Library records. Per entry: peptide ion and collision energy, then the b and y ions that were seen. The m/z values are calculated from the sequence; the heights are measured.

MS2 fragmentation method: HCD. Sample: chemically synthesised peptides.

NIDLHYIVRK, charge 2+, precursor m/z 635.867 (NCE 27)
147.113[44] y1
228.134[56] b2
303.214[22] y2
343.161[78] b3
402.282[22] y3
408.248[22] y6++
456.245[11] b4
464.790[56] y7++
515.366[33] y4
522.303[78] y8++
562.814[44] b9++
593.304[33] b5
678.430[89] y5
756.367[22] b6
815.489[89] y6
928.573[44] y7
1043.600[100] y8

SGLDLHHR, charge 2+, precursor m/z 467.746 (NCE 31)
145.061[22] b2
175.119[65] y1
258.145[29] b3
281.664[24] y4++
312.178[74] y2
339.178[38] y5++
373.172[39] b4
395.720[45] y6++
424.230[48] y7++
449.237[91] y3
562.321[54] y4
623.315[14] b6
677.348[100] y5

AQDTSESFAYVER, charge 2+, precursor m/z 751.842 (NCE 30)
175.119[14] y1
200.103[60] b2
304.162[14] y2
315.130[27] b3
403.230[19] y3
416.178[12] b4
503.210[3] b5
566.293[26] y4
632.252[3] b6
637.330[32] y5
716.323[2] y12++
719.284[1] b7
784.399[28] y6
871.431[66] y7
1000.473[43] y8
1087.505[63] y9
1188.553[43] y10
1303.580[100] y11